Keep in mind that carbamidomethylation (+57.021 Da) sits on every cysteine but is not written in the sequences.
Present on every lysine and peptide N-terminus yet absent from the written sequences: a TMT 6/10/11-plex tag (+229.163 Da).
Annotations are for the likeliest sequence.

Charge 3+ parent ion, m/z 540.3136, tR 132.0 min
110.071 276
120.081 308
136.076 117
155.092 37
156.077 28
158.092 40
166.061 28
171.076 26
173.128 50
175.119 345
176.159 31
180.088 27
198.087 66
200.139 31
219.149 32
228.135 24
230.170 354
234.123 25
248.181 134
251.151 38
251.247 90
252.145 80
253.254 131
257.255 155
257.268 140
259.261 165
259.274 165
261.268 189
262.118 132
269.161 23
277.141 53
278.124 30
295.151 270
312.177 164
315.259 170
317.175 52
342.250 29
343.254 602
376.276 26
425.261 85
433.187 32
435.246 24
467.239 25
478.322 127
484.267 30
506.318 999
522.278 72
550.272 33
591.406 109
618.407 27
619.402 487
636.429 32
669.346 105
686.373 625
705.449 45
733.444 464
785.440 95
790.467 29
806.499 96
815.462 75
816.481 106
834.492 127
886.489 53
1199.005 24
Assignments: y1 +R (175.119), y2 +H (312.177), y3 +I (425.261), y5 +FN (686.373), y6 +V (785.440), y7 +T (886.489), b1 +L (343.254), b2 +Y (506.318), b3 +I (619.402), b4 +N (733.444), b5 +T (834.492), y1-NH3 (158.092), y2-NH3 (295.151), y4-NH3 (522.278), y5-NH3 (669.346), b5-H2O (816.481), a1 (315.259), a2 (478.322), a3 (591.406), a4 (705.449), a5 (806.499), int(IN-CO) (200.139), int(IN) (228.135), int(FN-CO) (234.123), int(IH) (251.151), int(FN) (262.118), imm H (110.071), imm F (120.081), imm Y (136.076), intact tag (230.170)
Likeliest peptide: LYINTVFNIHR
Match confidence: very strong
Modified residues: only the fixed ones | Chemical formula: C73[13C]4H120N19[15N]O18 | Theoretical neutral mass: 1617.9194 Da | Matched intensity: 75% | Backbone bonds with an ion: 9 of 10 | Residues whose order the peaks leave open: F7-N8

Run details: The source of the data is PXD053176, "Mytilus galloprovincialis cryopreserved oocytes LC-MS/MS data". The analysed material came from Mytilus galloprovincialis. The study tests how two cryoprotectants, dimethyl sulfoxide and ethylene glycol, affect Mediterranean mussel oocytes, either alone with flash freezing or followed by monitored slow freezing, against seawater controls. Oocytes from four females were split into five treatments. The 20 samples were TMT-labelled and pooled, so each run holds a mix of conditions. Recorded for this sample: material: oocytes; multiplexed conditions: seawater control, DMSO 1.5 M, ethylene glycol 1.5 M, each cryoprotectant with flash freezing or monitored slow freezing; fraction: 8. Protein cleavage by trypsin. Mass spectrometer used: LTQ Orbitrap Elite.